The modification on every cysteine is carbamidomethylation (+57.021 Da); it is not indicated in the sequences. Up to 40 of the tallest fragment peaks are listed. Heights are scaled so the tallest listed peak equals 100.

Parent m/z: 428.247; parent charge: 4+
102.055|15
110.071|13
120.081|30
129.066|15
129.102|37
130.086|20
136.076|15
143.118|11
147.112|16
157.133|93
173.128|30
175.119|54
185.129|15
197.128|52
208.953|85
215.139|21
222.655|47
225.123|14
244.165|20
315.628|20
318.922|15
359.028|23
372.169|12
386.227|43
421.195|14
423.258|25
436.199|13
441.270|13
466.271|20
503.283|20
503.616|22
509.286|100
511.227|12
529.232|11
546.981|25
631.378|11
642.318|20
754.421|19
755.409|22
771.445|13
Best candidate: ALEENRLIPTELRR (secure)
Modifications: none
Cleavages seen: 7 of 13
Protein: U3 small nucleolar ribonucleoprotein protein IMP4 (IMP4, Q96G21)
Taxon: Homo sapiens
Residues the ladder does not order: N5-I8, P9-E11, L12-R13
Peak identities: y1 = 175.12, y3^2+ = 222.66, y6 = 771.45, y6^2+ = 386.23, y10^3+ = 423.26, y11^3+ = 466.27, y12^3+ = 509.29, y13^3+ = 546.98, b2 = 185.13, y6-NH3 = 754.42, a2 = 157.13, EENR internal = 529.23, imm(E) = 102.06

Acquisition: The sample was prepared from Homo sapiens. Conditions of this sample: material: peripheral blood mononuclear cells; treatment: untreated control; extract: nuclear proteins; method: Q Exactive LC-MS/MS. Proteins were proteolysed with trypsin. Acquired with HCD fragmentation.